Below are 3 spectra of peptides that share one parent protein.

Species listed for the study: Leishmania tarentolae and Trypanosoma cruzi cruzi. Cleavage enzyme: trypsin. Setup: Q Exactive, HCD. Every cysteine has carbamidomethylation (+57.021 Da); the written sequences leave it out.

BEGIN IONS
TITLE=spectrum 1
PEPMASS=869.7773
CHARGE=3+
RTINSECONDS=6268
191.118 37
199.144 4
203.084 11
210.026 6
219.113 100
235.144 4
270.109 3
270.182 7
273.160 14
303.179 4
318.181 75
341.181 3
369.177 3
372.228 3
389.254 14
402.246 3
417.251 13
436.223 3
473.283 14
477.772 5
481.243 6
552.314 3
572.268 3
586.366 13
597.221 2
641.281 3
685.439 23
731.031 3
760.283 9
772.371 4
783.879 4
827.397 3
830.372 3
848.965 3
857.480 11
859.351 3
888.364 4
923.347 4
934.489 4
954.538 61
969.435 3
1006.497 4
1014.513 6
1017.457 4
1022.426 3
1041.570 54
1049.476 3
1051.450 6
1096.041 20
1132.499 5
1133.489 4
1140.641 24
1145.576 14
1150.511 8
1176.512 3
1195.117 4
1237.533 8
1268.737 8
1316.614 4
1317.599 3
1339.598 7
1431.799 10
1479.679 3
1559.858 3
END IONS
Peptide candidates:
1) FAVVYCGNHQYKVSPGDVIAVQR, 99%
Peak assignments: 191.118 [a2]; 199.144 [int VV]; 219.113 [b2]; 270.109 [int PGD]; 270.182 [int AVV]; 303.179 [y2]; 318.181 [b3]; 341.181 [int VSPG]; 369.177 [int PGDV]; 389.254 [a4]; 402.246 [y3]; 417.251 [b4]; 473.283 [y4]; 477.772 [y9 2+]; 586.366 [y5]; 685.439 [y6]; 783.879 [b13 2+]; 827.397 [b14 2+]; 848.965 [y15 2+]; 857.480 [y8]; 934.489 [y17 2+]; 954.538 [y9]; 1014.513 [y18 2+]; 1041.570 [y10]; 1096.041 [y19 2+]; 1140.641 [y11]; 1145.576 [y20 2+]; 1176.512 [b10]; 1195.117 [y21 2+]; 1268.737 [y12]; 1339.598 [b11]; 1431.799 [y13]; 1559.858 [y14]

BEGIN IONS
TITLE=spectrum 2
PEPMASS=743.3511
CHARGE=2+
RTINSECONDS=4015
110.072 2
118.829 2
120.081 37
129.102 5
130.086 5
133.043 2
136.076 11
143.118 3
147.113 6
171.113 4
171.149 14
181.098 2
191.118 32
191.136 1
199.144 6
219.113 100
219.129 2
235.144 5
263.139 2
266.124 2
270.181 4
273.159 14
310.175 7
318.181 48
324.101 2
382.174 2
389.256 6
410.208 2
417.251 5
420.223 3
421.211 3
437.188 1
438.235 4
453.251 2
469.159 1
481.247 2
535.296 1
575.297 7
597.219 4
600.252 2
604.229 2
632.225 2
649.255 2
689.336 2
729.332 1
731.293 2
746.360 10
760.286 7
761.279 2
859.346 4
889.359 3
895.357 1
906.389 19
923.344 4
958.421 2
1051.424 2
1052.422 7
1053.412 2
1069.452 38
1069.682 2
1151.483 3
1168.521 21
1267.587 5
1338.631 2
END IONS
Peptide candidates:
1) FAVVYCGNHQYK, 99%
Peak assignments: 110.072 [imm(H)]; 120.081 [imm(F)]; 129.102 [y1-H2O]; 130.086 [y1-NH3]; 133.043 [imm(C(cam))]; 136.076 [imm(Y)]; 143.118 [int AV-CO]; 147.113 [y1]; 171.113 [int AV]; 171.149 [int VV-CO]; 191.118 [a2]; 199.144 [int VV]; 219.113 [b2]; 235.144 [int VY-CO]; 263.139 [int VY]; 266.124 [int HQ]; 270.181 [int AVV]; 310.175 [y2]; 318.181 [b3]; 324.101 [int YC]; 389.256 [a4]; 417.251 [b4]; 420.223 [y3-H2O]; 421.211 [y3-NH3]; 437.188 [int GNHQ]; 438.235 [y3]; 469.159 [int CGNH]; 575.297 [y4]; 689.336 [y5]; 729.332 [y6-NH3]; 746.360 [y6]; 889.359 [y7-NH3]; 906.389 [y7]; 1052.422 [y8-NH3]; 1069.452 [y8]; 1168.521 [y9]; 1267.587 [y10]; 1338.631 [y11]

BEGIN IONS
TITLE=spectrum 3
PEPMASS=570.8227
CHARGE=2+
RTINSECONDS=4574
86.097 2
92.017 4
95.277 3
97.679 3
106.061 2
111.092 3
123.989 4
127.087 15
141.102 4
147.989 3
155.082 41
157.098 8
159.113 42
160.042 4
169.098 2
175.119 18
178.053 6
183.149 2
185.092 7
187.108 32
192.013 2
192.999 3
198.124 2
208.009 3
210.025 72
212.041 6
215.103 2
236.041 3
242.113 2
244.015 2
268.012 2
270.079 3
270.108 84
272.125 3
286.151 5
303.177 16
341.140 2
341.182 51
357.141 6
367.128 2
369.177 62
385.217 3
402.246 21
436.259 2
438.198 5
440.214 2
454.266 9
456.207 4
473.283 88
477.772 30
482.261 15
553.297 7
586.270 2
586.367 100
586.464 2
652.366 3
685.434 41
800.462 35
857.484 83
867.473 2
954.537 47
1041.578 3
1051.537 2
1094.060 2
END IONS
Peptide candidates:
1) VSPGDVIAVQR, 99%
Peak assignments: 86.097 [imm(L/I)]; 127.087 [int PG-CO]; 155.082 [int PG]; 157.098 [int SP-CO]; 159.113 [a2]; 169.098 [b2-H2O]; 175.119 [y1]; 185.092 [int SP]; 187.108 [b2]; 215.103 [int DV]; 242.113 [int SPG]; 270.108 [int PGD]; 272.125 [int GDV]; 286.151 [y2-NH3]; 303.177 [y2]; 341.182 [b4]; 357.141 [int SPGD]; 369.177 [int PGDV]; 385.217 [y3-NH3]; 402.246 [y3]; 438.198 [b5-H2O]; 456.207 [b5]; 473.283 [y4]; 477.772 [y9 2+]; 482.261 [int PGDVI]; 553.297 [int PGDVIA]; 586.367 [y5]; 685.434 [y6]; 800.462 [y7]; 857.484 [y8]; 954.537 [y9]

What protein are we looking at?
Large ribosomal subunit protein bL21m (LtaPh_1407700, A0A640KH80, Leishmania tarentolae).

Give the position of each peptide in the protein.
FAVVYCGNHQYK (22-33), FAVVYCGNHQYKVSPGDVIAVQR (22-44), VSPGDVIAVQR (34-44).

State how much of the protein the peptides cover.
12% (23 of 186 residues).